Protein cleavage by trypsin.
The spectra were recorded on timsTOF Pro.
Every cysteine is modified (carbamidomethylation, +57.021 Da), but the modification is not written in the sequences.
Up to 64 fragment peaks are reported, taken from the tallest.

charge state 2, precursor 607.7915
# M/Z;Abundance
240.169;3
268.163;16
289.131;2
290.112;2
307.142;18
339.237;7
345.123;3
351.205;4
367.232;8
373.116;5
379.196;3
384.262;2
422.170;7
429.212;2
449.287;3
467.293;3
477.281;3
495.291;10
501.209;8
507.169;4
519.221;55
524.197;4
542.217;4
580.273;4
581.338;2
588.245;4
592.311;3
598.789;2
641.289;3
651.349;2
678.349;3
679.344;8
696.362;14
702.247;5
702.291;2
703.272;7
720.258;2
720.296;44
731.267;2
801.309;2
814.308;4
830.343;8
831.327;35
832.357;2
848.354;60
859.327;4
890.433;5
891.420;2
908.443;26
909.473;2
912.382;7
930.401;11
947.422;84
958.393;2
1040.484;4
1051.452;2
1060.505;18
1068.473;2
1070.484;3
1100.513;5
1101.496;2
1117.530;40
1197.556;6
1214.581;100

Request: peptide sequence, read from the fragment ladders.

A precursor at m/z 607.7915 with charge 2+ means a neutral mass of 1213.568 Da.

The y series goes from the C-terminus, and its starting value is water plus a proton (19.018):
y2 307.142: +288.124 = a gap consistent with C(+57.02) + K
y3 422.170: +115.028 = D
y4 519.221: +97.051 = P
y6 720.296: +201.075 = a gap consistent with N + S
y7 848.354: +128.058 = Q
y8 947.422: +99.068 = V
y9 1060.505: +113.083 = L/I
y10 1117.530: +57.025 = G
From the last y ion to the intact peptide (MH+): 97.05 = P

b ladder from the N-terminus, baseline proton = 1.007:
b? 268.163: +267.156 = a gap, not read here
b? 367.232: +99.069 = V
b? 495.291: +128.059 = Q
b? 696.362: +201.071 = a gap consistent with N + S
b? 908.443: +212.081 = a gap consistent with D + P
b? 1068.473: +160.030 = C(+57.02)
From the last b ion to the whole peptide (MH+, less water): 128.09 = K

Partial sequence: PGLVQ<gap 201.071>PDCK. L is written for L/I.

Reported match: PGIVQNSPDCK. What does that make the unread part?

201.071 = NS (calculated 201.075)
Peptide mass: 1213.576 Da (calculated).

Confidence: secure, 99%
What each peak is: 1214.58 [precursor] | 947.42 [y8] | 848.35 [y7] | 519.22 [y4] | 720.30 [y6] | 1117.53 [y10] | 831.33 [y7-NH3] | 908.44 [b9] | 307.14 [y2] | 1060.51 [y9] | 268.16 [b3] | 696.36 [b7] | 930.40 [y8-NH3] | 495.29 [b5] | 367.23 [b4] | 679.34 [b7-NH3] | 830.34 [y7-H2O] | 501.21 [y4-H2O] | 703.27 [y6-NH3] | 422.17 [y3] | 339.24 [a4] | 373.12 [int(PDC)] | 890.43 [b9-H2O] | 588.25 [y5-H2O] | 1040.48 [a10] | 477.28 [b5-H2O] | 592.31 [b6-NH3] | 240.17 [a3] | 467.29 [a5] | 678.35 [b7-H2O] | 1051.45 [b10-NH3] | 702.29 [y6-H2O] | 891.42 [b9-NH3] | 289.13 [y2-H2O] | 1068.47 [b10] | 598.79 [precursor-H2O²⁺]